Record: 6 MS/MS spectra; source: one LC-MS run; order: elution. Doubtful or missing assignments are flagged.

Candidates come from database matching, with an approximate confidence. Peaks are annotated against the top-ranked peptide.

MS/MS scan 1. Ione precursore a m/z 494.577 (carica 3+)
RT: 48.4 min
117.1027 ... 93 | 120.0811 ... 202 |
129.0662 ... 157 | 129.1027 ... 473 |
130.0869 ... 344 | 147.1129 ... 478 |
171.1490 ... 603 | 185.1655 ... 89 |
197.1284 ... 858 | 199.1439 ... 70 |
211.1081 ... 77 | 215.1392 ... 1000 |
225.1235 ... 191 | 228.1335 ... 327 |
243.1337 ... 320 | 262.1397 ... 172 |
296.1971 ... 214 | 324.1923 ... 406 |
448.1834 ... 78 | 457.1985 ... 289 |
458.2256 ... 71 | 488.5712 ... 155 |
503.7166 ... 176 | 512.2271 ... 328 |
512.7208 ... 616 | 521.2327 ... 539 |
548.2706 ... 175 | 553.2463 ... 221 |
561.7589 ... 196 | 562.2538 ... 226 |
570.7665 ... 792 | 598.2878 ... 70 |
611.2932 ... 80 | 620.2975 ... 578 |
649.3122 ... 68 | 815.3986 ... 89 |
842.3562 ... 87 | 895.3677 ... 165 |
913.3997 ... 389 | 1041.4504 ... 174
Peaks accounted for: none made
Call: none found

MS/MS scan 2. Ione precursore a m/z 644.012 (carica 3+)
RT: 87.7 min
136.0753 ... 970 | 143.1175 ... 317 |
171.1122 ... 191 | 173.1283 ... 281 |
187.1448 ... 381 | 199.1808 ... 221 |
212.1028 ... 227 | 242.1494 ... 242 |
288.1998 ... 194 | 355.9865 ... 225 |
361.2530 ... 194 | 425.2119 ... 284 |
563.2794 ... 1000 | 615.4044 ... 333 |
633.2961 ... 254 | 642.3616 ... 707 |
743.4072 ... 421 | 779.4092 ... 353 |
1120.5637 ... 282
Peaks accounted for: none made
Call: no confident match

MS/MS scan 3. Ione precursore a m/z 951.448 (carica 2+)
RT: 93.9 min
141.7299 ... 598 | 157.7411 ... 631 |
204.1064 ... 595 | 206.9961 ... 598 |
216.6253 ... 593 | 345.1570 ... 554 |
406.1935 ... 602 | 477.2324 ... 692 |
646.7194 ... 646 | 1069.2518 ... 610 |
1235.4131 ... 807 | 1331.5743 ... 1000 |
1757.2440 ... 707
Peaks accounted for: y4+ = 406.1935 | y5+ = 477.2324 | y12+ = 1331.5743
Call: ALIC[Carbamidomethyl]IDYTNDFVASDGK
Certainty: 60%

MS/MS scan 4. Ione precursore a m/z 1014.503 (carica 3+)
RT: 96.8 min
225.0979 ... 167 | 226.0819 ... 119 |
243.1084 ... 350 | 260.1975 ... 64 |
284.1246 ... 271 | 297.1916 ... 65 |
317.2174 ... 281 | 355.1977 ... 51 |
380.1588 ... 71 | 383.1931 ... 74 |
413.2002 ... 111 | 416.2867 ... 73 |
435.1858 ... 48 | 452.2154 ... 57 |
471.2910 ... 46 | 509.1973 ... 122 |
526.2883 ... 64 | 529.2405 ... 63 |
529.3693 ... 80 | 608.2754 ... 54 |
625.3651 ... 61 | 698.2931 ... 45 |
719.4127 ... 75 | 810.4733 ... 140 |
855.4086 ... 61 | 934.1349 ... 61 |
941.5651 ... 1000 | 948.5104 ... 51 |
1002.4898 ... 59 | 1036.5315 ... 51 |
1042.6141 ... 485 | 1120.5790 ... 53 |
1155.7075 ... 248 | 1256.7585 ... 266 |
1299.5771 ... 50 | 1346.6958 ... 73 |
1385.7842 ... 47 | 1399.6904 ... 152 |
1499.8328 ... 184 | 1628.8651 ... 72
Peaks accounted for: none made
Call: unidentified

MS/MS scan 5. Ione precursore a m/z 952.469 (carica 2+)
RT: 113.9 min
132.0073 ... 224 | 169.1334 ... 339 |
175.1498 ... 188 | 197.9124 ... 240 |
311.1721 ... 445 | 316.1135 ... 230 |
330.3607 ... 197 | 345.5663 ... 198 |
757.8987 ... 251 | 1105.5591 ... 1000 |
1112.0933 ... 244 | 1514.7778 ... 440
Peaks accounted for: y12+ = 1514.7778 | y12++ = 757.8987
Call: MEEDLHVQLFERTTR
Certainty: 35%

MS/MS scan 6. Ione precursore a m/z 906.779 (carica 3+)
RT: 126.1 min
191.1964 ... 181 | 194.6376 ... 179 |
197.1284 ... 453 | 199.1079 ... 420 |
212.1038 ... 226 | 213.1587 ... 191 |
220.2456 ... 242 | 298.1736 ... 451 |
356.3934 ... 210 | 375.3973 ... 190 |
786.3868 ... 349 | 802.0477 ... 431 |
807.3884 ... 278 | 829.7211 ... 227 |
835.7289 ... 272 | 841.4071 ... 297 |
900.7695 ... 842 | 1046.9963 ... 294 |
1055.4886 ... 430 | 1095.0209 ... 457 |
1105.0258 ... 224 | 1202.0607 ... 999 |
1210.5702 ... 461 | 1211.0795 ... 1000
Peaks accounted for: none made
Call: unidentified

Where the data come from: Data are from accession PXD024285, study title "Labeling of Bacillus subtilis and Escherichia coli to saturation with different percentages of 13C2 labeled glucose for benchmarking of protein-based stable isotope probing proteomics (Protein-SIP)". Species in the dataset: Escherichia coli and Bacillus subtilis subsp. subtilis 6051-HGW. Sample conditions: strain: ATCC 6051; material: cells; medium: Bacillus minimal medium with glucose; treatment: glucose-2-13C labeling; dose: 0% 13C2 glucose (natural abundance). Digestion was done with trypsin. Acquisition: HCD on Q Exactive Plus.